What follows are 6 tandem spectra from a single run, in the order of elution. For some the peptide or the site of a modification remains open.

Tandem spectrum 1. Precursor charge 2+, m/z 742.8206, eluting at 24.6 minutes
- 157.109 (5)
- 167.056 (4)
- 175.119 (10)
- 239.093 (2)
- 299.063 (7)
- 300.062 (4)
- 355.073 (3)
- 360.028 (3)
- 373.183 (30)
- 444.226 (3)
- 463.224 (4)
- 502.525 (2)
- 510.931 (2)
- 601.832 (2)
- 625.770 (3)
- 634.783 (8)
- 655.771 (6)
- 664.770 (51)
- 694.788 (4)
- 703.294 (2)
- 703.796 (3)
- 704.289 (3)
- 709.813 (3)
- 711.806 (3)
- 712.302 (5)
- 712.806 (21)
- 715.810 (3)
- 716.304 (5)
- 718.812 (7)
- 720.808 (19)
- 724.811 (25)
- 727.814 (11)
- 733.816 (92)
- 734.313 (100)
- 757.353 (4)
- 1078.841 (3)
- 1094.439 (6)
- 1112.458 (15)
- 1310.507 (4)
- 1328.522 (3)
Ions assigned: 157.11 y1-H2O+ | 175.12 y1+ | 373.18 b3+ | 444.23 b4+ | 463.22 y5+ | 655.77 b14++ | 664.77 y14++ | 733.82 precursor-H2O++ | 734.31 precursor-NH3++ | 757.35 b7+ | 1094.44 y12-H2O+ | 1112.46 y12+ | 1310.51 b14+ | 1328.52 y14+
Candidate: RTDAPSEGGEGSGSR with a sodium ion in place of a proton (+21.982 Da); the site is not settled
Chance of being right: 40%
Not ruled out: other (60%)

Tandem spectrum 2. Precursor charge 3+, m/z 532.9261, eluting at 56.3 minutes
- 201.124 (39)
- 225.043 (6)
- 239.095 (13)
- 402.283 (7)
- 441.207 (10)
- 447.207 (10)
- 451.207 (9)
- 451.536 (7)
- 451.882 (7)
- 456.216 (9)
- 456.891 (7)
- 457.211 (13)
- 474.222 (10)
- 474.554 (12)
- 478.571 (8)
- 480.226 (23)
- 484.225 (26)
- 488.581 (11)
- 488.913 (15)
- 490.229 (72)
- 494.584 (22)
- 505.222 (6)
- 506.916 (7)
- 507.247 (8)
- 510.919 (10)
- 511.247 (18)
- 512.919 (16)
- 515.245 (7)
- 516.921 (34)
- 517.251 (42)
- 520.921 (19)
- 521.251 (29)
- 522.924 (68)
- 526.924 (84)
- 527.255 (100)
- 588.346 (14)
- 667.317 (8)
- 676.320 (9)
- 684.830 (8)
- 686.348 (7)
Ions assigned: -
Candidate: unknown

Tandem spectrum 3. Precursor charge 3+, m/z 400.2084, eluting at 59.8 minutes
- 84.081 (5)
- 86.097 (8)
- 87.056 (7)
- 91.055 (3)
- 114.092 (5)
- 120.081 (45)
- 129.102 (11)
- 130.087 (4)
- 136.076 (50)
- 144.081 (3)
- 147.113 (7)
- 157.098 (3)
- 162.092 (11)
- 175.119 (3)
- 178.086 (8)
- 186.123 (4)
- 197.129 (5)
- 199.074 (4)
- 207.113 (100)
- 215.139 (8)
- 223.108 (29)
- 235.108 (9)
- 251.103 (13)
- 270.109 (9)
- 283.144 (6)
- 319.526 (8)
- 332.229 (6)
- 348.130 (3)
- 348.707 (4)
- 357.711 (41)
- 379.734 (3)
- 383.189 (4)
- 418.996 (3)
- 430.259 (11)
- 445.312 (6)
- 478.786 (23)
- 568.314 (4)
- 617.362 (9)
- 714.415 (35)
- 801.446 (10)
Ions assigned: 84.08 immonium K-NH3 | 86.10 immonium L/I | 120.08 immonium F | 129.10 y1-H2O+ | 130.09 y1-NH3+ | 136.08 immonium Y | 147.11 y1+ | 186.12 GK internal | 207.11 a2+ | 223.11 YS-CO internal | 235.11 b2+ | 251.10 YS internal | 270.11 PD[Carbamidomethyl] internal | 332.23 y3+ | 348.71 y6-H2O++ | 357.71 y6++ | 445.31 y4+ | 617.36 y5+ | 714.42 y6+ | 801.45 y7+
Candidate: SFYSPD[Carbamidomethyl]IGKK
Chance of being right: 75%
Not ruled out: other (25%)

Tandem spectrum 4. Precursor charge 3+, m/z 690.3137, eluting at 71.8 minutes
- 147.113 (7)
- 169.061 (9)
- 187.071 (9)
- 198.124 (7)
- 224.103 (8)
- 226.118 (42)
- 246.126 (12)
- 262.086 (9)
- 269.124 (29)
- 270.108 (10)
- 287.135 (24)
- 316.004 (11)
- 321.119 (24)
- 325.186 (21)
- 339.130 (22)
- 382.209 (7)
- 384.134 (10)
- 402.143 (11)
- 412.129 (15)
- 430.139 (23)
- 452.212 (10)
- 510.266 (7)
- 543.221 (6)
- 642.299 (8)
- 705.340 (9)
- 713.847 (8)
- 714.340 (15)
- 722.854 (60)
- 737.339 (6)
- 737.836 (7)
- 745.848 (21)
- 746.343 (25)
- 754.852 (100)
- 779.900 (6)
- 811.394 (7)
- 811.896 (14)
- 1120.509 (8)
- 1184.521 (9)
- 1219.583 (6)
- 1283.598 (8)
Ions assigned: 147.11 y1+ | 169.06 b2-H2O+ | 187.07 b2+ | 270.11 b3-H2O+ | 325.19 PQV internal | 382.21 PQVG internal | 430.14 b4-H2O+ | 510.27 PQVGQ internal | 543.22 b5-H2O+ | 642.30 y10++ | 722.85 y12-CH4SO++ | 746.34 y12-NH3++ | 754.85 y12++ | 811.39 y13++ | 1184.52 y9+ | 1219.58 y10-CH4SO+ | 1283.60 y10+
Candidate: EGTC[Carbamidomethyl]LPQVGQWNM[Oxidation]M[Dioxidation]NKK
Chance of being right: 15%
Not ruled out: EGTC[Carbamidomethyl]LPQVGQW[Dioxidation]NM[Oxidation]MNKK (15%); EGTC[Carbamidomethyl]LPQVGQW[Dioxidation]NMM[Oxidation]NKK (10%); other (60%)
These differ only in where the modification sits.

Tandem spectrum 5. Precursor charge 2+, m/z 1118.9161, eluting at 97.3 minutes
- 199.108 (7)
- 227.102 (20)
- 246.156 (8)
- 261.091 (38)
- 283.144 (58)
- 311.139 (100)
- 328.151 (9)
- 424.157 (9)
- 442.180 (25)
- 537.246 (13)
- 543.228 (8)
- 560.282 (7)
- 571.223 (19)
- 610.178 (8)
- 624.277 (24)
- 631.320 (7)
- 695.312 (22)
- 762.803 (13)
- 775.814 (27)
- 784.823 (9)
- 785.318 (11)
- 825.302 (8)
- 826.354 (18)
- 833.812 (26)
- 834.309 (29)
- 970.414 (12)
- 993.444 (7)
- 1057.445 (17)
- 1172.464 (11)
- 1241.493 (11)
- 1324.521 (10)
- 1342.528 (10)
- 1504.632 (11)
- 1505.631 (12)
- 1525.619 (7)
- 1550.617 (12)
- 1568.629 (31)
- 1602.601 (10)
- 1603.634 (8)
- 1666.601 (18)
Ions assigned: 199.11 EP-CO internal | 227.10 EP internal | 246.16 y2+ | 261.09 ME internal | 283.14 a2+ | 311.14 b2+ | 328.15 PET internal | 424.16 YME internal | 442.18 b3+ | 537.25 y5+ | 543.23 a4+ | 560.28 y6-CH4SO+ | 571.22 b4+ | 610.18 PETS[Phospho]D internal | 624.28 y6+ | 631.32 y7-CH4SO+ | 695.31 y7+ | 784.82 y16-H3PO4++ | 785.32 y16-H3PO4++ iso1 | 825.30 y16-NH3++ | 826.35 y8+ | 833.81 y16++ | 834.31 y16++ iso1 | 970.41 y10+ | 993.44 y11-CH4SO+ | 1057.45 y11+ | 1172.46 y12+ | 1241.49 y13-H3PO4+ | 1342.53 y14-H3PO4+ | 1568.63 y16-H3PO4+ | 1602.60 b15-H3PO4+ | 1666.60 y16+
Candidate: FYMEPETS[Phospho]DSGSMASGSM[Oxidation]AR
Chance of being right: 95%
Not ruled out: FYMEPET[Phospho]SDSGSMASGSM[Oxidation]AR (5%)
These differ only in where the modification sits.
Cleavages seen: 11 of 19

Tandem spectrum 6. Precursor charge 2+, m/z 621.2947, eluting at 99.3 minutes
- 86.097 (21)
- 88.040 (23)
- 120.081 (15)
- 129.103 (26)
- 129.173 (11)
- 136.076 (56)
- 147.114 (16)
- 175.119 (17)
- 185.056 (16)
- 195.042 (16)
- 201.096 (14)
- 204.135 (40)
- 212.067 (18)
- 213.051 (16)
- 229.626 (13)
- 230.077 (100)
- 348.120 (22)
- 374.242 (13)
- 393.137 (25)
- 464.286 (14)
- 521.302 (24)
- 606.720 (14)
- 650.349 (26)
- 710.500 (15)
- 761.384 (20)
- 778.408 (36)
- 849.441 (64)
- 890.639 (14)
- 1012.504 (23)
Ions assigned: 86.10 immonium L/I | 88.04 a1+ | 120.08 immonium F | 129.10 y1-H2O+ | 136.08 immonium Y | 147.11 y1+ | 212.07 b2-H2O+ | 213.05 b2-NH3+ | 230.08 b2+ | 393.14 b3+ | 464.29 y4+ | 650.35 y5+ | 761.38 y6-NH3+ | 778.41 y6+ | 849.44 y7+ | 1012.50 y8+
Candidate: DNYAQE[Carbamidomethyl]FGIK
Chance of being right: 60%
Not ruled out: DNYAQEFGIK[Carbamidomethyl] (5%); other (35%)
These differ only in where the modification sits.

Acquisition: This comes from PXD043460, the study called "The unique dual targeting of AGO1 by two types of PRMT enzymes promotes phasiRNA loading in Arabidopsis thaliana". Source species: Arabidopsis thaliana. Recorded for this sample: extract: in-gel trypsin digest. The digestion used trypsin. The measurements were made on Q Exactive.